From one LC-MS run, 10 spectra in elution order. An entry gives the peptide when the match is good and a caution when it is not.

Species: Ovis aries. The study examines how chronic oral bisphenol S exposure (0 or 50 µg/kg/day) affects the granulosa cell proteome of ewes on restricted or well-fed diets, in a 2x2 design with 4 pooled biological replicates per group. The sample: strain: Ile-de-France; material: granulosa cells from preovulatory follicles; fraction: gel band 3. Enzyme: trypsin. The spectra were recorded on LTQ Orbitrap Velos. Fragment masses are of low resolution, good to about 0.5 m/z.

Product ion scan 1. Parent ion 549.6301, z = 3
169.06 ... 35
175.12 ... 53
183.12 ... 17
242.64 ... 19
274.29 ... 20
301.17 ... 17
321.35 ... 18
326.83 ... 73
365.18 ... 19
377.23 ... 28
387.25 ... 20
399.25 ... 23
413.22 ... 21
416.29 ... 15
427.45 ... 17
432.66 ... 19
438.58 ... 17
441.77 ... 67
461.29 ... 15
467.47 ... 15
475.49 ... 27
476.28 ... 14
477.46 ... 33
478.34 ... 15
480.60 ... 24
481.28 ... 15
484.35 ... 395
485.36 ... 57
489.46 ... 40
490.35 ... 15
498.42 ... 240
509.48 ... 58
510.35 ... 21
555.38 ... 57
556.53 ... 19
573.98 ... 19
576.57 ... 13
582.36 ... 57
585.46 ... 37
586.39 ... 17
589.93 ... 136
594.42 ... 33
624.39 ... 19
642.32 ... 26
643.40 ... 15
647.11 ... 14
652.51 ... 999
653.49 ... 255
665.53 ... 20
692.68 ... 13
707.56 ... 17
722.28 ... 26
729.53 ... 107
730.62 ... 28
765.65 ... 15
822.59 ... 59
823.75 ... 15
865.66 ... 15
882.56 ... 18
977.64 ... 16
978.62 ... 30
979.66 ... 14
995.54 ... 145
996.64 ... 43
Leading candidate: (cam)-C(cam)KVHNEGLPAPIVR 0.40 or C(cam)K(cam)VHNEGLPAPIVR 0.25 or C(cam)KVH(cam)NEGLPAPIVR 0.10
Annotation for the leading candidate:
- 175.12: y1
- 484.35: y4
- 555.38: y5
- 652.51: y6
- 822.59: y8
- 413.22: b6++
- 441.77: b7++
- 995.54: b8
- 498.42: b8++
- 489.46: b8-H2O++
- 485.36: y4 13C
- 556.53: y5 13C
- 653.49: y6 13C
- 823.75: y8 13C
- 996.64: b8 13C

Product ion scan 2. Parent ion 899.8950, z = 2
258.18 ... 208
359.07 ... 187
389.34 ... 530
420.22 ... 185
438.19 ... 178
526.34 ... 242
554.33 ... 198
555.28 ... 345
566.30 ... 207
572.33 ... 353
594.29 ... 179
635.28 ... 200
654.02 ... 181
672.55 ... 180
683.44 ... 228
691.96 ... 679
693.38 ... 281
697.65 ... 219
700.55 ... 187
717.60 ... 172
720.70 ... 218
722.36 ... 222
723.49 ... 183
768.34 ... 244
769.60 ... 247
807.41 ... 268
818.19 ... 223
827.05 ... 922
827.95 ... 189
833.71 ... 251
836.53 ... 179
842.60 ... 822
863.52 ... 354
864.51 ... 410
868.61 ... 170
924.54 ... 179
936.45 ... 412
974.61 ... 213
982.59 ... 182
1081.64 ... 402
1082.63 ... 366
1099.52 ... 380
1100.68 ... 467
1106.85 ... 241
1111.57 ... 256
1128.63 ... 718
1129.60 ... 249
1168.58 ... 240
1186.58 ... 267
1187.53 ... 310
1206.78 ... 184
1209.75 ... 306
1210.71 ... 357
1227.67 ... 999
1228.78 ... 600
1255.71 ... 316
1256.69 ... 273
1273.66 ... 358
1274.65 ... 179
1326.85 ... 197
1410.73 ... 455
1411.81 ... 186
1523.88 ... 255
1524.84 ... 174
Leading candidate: no reliable match

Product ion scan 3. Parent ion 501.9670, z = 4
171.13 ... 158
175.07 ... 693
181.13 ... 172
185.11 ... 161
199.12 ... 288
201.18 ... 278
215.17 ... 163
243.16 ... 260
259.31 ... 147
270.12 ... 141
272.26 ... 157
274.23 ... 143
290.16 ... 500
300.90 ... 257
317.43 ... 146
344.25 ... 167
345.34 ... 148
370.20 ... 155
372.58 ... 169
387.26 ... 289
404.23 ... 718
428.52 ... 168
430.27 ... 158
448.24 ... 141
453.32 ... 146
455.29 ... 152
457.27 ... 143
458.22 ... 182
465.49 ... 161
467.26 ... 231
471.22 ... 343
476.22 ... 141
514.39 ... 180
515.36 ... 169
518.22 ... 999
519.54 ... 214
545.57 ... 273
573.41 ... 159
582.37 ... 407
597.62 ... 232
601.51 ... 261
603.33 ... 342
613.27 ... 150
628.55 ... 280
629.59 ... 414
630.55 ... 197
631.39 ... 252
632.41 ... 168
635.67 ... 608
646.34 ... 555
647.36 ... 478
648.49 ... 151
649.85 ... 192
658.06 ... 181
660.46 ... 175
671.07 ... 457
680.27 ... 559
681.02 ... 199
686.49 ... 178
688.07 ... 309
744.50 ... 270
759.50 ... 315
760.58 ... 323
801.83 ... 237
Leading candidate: TPYHFPVTEFTENNDR plus a potassium ion in place of a proton (+37.956 Da), site not determined 0.90
Annotation:
- 175.07: y1
- 290.16: y2
- 404.23: y3
- 518.22: y4
- 582.37: y9++
- 603.33: y14+++
- 635.67: y15+++
- 199.12: b2
- 646.34: b5
- 629.59: b10++
- 744.50: b12++
- 801.83: b13++
- 181.13: b2-H2O
- 171.13: a2
- 680.27: y11++ or b11++

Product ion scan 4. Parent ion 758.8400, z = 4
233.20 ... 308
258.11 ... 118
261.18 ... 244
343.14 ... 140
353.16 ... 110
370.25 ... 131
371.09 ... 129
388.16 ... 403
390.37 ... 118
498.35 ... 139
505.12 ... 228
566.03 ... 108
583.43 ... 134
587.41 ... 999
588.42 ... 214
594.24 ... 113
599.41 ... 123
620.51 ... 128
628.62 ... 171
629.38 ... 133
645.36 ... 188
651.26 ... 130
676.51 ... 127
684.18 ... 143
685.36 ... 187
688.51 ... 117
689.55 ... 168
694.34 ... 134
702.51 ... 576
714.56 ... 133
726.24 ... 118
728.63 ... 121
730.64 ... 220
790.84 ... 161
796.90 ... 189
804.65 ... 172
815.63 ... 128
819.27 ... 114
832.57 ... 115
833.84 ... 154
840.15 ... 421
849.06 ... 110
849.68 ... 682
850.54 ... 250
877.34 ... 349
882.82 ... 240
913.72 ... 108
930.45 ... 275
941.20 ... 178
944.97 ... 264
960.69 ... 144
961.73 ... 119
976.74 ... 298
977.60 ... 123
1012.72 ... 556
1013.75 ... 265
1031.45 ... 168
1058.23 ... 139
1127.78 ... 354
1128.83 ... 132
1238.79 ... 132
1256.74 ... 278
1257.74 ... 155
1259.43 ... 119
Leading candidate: NSWQEGDTYAC(pam)VVMHEALHNHYTQK 0.60
Annotation:
- 676.51: y5
- 689.55: y11++
- 804.65: y13++
- 941.20: y15++
- 976.74: y16++
- 1058.23: y17++
- 1259.43: y21++
- 840.15: y21+++
- 882.82: y22+++
- 388.16: b3
- 645.36: b5
- 702.51: b6
- 370.25: b3-H2O
- 685.36: b6-NH3
- 1238.79: b21-H2O++

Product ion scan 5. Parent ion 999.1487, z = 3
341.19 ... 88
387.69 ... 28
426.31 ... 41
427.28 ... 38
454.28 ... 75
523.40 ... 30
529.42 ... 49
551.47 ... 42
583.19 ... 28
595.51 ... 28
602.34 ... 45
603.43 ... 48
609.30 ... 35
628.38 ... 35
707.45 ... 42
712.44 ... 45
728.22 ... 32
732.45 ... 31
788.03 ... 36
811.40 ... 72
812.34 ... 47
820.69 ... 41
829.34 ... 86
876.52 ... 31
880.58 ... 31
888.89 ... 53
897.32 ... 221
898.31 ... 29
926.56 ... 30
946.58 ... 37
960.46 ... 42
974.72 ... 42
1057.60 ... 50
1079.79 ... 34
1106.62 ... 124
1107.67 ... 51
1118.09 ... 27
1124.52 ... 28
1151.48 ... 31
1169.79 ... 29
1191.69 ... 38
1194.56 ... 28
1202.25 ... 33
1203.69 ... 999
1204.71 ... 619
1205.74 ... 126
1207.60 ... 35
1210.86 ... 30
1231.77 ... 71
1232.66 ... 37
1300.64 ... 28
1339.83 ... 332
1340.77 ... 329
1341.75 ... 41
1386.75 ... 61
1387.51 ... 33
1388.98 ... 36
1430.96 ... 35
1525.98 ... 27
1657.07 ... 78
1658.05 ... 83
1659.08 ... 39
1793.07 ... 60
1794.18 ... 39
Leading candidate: SHC(pam)IAEVDKDAVPENLPPLTADFAEDK 0.35
Annotation:
- 609.30: y5
- 1106.62: y10
- 1203.69: y11
- 1430.96: y13
- 1657.07: y15
- 829.34: y15++
- 583.19: b5
- 712.44: b6
- 811.40: b7
- 926.56: b8
- 1169.79: b10
- 1339.83: b12
- 1793.07: b16
- 897.32: b16++
- 812.34: b7 13C
- 1107.67: y10 13C
- 1204.71: y11 13C
- 1340.77: b12 13C
- 1658.05: y15 13C
- 1794.18: b16 13C

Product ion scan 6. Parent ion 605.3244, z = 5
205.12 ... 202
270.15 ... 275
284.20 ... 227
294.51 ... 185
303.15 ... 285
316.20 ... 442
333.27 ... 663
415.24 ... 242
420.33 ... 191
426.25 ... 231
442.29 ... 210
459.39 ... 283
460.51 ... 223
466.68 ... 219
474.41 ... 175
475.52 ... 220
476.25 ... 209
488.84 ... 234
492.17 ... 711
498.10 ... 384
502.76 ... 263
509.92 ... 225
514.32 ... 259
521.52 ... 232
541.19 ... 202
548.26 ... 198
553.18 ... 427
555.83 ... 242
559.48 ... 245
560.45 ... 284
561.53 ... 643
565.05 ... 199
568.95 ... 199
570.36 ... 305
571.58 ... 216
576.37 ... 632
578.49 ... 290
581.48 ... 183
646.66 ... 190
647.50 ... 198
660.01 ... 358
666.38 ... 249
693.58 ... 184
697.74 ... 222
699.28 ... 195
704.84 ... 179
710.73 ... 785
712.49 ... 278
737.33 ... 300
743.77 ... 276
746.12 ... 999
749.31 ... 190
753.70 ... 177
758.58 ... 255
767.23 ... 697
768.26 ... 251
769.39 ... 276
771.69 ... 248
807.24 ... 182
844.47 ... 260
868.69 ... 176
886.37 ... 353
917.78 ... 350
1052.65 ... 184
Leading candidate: VAAALTK(cam)AVGHLDDLPGTLSDLSDLHAHK 0.20 or (cam)-VAAALTKAVGHLDDLPGTLSDLSDLHAHK 0.05 or VAAALTKAVGH(cam)LDDLPGTLSDLSDLHAHK 0.05
Annotation for the leading candidate:
- 284.20: y2
- 492.17: y4
- 746.12: y14++
- 917.78: y17++
- 426.25: b5
- 712.49: b7
- 710.73: b14++
- 767.23: b15++

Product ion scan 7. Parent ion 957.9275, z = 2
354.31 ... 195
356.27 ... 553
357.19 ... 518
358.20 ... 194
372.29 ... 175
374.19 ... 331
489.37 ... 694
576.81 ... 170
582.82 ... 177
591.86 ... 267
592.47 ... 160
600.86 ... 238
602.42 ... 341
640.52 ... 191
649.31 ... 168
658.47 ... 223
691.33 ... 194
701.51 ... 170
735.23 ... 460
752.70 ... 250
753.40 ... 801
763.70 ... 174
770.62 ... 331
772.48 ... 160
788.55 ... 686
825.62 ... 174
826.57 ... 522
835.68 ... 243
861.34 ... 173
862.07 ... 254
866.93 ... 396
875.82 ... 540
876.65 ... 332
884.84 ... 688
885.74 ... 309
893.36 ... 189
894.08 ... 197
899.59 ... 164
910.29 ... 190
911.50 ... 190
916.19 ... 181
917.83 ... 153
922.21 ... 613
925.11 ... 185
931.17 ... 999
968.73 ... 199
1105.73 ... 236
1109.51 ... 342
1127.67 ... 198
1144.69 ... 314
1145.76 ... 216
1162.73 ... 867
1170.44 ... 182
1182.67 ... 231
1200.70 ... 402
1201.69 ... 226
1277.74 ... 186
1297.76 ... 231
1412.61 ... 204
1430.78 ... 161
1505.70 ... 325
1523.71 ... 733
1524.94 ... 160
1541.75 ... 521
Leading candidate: ELEIDDSASESVLDQVK with a calcium ion in place of two protons (+37.947 Da); the site is not settled 0.90
Annotation:
- 374.19: y3
- 489.37: y4
- 602.42: y5
- 701.51: y6
- 788.55: y7
- 1162.73: y11
- 1277.74: y12
- 1430.78: y13
- 772.48: y14++
- 372.29: b3
- 753.40: b6
- 911.50: b8
- 1541.75: b14
- 356.27: y3-H2O
- 899.59: y8-H2O
- 354.31: b3-H2O
- 893.36: b8-H2O
- 1109.51: b10-H2O
- 1523.71: b14-H2O

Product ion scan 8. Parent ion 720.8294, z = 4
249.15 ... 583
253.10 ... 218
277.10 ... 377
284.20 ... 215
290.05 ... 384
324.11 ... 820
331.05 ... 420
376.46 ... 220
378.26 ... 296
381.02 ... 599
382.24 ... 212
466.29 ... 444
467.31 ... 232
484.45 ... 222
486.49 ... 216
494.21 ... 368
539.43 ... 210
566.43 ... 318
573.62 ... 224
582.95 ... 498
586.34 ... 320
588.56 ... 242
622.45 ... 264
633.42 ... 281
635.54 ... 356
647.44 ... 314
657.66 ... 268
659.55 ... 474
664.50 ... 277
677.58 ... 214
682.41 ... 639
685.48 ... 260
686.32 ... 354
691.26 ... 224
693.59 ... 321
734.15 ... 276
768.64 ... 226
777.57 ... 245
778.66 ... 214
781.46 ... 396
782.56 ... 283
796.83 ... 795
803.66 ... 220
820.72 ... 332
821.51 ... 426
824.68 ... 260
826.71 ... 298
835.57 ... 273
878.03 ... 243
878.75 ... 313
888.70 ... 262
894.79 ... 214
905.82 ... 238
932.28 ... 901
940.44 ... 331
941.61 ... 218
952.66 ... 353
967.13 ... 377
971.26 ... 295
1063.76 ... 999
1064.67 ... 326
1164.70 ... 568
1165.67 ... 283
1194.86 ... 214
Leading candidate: YC(cam)GIPGEYWLGNDKISQLTNMGPTK, carrying a calcium ion in place of two protons (+37.947 Da) at an undetermined site 0.40
Annotation:
- 647.44: y6
- 659.55: y12++
- 821.51: y15++
- 878.03: y16++
- 971.26: y17++
- 324.11: b2
- 381.02: b3
- 494.21: b4
- 940.44: b8
- 941.61: b8 13C

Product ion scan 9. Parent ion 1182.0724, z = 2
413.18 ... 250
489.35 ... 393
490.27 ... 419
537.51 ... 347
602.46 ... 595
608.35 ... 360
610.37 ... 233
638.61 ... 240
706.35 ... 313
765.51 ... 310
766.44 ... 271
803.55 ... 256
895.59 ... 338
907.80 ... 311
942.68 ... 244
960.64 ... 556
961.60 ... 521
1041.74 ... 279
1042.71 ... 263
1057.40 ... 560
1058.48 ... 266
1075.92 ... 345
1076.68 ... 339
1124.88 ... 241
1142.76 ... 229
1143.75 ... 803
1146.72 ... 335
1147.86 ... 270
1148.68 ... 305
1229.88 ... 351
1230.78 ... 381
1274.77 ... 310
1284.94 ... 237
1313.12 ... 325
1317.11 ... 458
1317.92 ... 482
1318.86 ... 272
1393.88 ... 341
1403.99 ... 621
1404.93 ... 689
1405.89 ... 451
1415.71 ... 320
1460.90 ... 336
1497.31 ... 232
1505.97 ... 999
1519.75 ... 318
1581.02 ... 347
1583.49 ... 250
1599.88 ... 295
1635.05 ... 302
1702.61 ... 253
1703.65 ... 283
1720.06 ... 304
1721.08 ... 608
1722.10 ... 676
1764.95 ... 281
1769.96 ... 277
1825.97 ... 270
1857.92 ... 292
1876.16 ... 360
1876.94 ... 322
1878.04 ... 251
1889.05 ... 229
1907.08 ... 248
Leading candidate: NNVESVSQTSSSTFEYITQ(deam)LK 0.45 or NNVESVSQTSSSTFEYITQLK via the M+1 peak 0.05 or NNVESVSQ(deam)TSSSTFEYITQLK 0.05
Annotation for the leading candidate:
- 490.27: y4
- 895.59: y7
- 1143.75: y9
- 1230.78: y10
- 1317.92: y11
- 1404.93: y12
- 1505.97: y13
- 1721.08: y15
- 1907.08: y17
- 1889.05: y17-H2O
- 942.68: b9-NH3
- 1318.86: y11 13C
- 1405.89: y12 13C
- 1722.10: y15 13C

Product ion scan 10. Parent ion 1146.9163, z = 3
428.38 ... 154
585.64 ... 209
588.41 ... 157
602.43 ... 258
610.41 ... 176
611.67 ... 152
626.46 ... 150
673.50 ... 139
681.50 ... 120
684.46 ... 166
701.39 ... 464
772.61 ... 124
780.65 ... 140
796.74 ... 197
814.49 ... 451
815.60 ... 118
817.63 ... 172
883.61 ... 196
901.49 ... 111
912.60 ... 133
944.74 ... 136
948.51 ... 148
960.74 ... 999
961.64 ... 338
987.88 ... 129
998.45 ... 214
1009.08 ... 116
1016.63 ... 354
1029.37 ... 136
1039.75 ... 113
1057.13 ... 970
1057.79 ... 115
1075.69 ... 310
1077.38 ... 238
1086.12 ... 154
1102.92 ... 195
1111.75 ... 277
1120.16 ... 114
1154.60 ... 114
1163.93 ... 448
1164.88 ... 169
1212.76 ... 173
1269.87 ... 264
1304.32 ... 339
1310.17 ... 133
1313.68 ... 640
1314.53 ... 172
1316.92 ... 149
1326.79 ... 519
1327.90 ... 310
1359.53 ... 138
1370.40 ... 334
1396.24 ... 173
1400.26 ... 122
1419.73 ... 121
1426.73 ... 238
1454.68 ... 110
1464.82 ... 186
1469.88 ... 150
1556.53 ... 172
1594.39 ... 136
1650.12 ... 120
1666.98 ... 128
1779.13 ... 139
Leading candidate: (cam)-ATVVC(cam)LISDFYPGSVNVVWKADGSTINQNVK 0.40
Annotation:
- 602.43: y5
- 960.74: y9
- 1075.69: y10
- 780.65: y14++
- 1057.13: y20++
- 1269.87: y23++
- 1426.73: y26++
- 428.38: b4
- 588.41: b5
- 701.39: b6
- 814.49: b7
- 901.49: b8
- 1016.63: b9
- 1163.93: b10
- 1326.79: b11
- 1666.98: b15
- 883.61: b8-H2O
- 815.60: b7 13C
- 961.64: y9 13C
- 1164.88: b10 13C
- 1327.90: b11 13C